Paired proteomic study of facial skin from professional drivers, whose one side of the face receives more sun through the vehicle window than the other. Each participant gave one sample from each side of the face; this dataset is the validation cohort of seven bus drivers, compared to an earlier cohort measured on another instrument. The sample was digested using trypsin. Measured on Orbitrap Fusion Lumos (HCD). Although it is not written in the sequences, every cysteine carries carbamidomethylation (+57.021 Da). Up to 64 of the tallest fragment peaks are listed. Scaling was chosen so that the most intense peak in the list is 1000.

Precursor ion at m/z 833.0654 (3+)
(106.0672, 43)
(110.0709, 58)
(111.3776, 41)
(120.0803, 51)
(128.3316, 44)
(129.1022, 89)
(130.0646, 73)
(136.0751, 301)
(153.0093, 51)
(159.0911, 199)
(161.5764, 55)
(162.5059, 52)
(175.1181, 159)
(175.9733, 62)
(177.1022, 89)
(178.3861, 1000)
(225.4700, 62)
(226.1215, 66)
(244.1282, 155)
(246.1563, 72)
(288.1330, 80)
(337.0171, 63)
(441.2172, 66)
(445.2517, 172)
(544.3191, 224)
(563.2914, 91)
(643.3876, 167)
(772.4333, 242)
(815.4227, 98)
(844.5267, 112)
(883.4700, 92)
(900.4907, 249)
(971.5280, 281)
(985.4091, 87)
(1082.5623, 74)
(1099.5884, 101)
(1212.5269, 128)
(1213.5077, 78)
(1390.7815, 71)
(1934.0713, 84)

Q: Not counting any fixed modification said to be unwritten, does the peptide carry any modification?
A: No modifications to list.

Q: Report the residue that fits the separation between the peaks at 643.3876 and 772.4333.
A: The gap amounts to 129.0457; the matching residue is glutamate (E) at residue mass 129.0426.

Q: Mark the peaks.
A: 175.1181 is y1 +R, 246.1563 is y2 +A, 445.2517 is y4 +AQ, 544.3191 is y5 +V, 643.3876 is y6 +V, 772.4333 is y7 +E, 900.4907 is y8 +Q, 971.5280 is y9 +A, 1099.5884 is y10 +Q, 985.4091 is b9, 1212.5269 is b11 +VQ, 883.4700 is y8-NH3, 1082.5623 is y10-NH3, 563.2914 is internal PTHQV, 110.0709 is immonium H, 136.0751 is immonium Y, 159.0911 is immonium W

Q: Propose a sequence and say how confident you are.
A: GDYDAPTHQVQWQAQEVVAQAR
How sure: very high, 99%

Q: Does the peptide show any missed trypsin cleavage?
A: It has none.

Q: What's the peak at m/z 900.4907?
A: The ion y8 accounts for m/z 900.4907: the last 8 residues (QEVVAQAR), charge 1+.

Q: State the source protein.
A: Sialidase-2 (NEU2, Q9Y3R4), residues 57 to 78.

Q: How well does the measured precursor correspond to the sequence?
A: Calculated m/z: 833.0667; error: -1.5 ppm.